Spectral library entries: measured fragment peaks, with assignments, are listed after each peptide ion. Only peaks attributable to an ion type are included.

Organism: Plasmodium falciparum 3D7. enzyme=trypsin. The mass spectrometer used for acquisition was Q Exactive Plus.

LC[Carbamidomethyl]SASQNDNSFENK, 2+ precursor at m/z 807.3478
[129.10,60] = y(1)-18,[147.11,35] = y(1),[246.13,14] = a(2),[261.16,19] = y(2),[274.12,95] = b(2),[343.14,15] = b(3)-18,[361.16,19] = b(3),[537.27,14] = y(4)
[624.30,15] = y(5),[853.37,15] = y(7),[967.41,42] = y(8),[1165.49,20] = y(10)-17,[1182.50,64] = y(10),[1253.55,27] = y(11),[1340.57,100] = y(12)
How sure: 99%